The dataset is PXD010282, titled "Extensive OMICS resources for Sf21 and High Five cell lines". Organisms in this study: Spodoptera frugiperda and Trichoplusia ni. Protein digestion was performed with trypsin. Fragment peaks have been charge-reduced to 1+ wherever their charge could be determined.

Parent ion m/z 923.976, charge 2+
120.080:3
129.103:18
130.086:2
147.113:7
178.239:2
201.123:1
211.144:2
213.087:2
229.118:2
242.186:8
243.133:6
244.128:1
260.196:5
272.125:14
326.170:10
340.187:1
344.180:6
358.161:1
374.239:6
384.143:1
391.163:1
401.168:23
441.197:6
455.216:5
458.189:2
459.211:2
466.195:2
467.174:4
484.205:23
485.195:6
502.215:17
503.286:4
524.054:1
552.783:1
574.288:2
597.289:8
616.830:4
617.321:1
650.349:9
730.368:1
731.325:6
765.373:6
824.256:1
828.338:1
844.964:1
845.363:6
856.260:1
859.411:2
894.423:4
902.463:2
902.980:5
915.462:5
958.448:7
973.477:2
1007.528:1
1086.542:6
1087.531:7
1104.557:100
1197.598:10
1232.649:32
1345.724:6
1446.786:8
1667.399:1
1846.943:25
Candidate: [Carbamyl]-DLETLKPLEDFENLK
Conf.: probable
Other contenders: none in contention
Formula: C82H131N19O29 | Bonds covered: 13 of 14 | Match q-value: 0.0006 | Protein: Acidic leucine-rich nuclear phosphoprotein 32 family member A (LOC113500458, A0A7E5WA41) | Position in protein: 97-111 | Order not shown by the fragments: P7-L8
Ion assignments:
m/z 120.080: imm F
m/z 129.103: y1-H2O
m/z 130.086: y1-NH3
m/z 147.113: y1
m/z 211.144: PL internal
m/z 242.186: y2-H2O
m/z 243.133: LE internal
m/z 244.128: a2
m/z 260.196: y2
m/z 272.125: b2
m/z 326.170: LET-H2O internal
m/z 340.187: PLE internal
m/z 344.180: LET internal
m/z 358.161: LED internal
m/z 374.239: y3
m/z 391.163: FEN internal
m/z 401.168: b3
m/z 455.216: PLED internal
m/z 484.205: b4-H2O
m/z 502.215: b4
m/z 503.286: y4
m/z 552.783: y9^2
m/z 597.289: b5-H2O
m/z 616.830: y10^2
m/z 650.349: y5
m/z 731.325: PLEDFE internal
m/z 765.373: y6
m/z 844.964: y14^2
m/z 894.423: y7
m/z 915.462: parent-NH3^2
m/z 1086.542: y9-H2O
m/z 1087.531: y9-NH3
m/z 1104.557: y9
m/z 1197.598: b10
m/z 1232.649: y10
m/z 1345.724: y11
m/z 1446.786: y12
m/z 1846.943: parent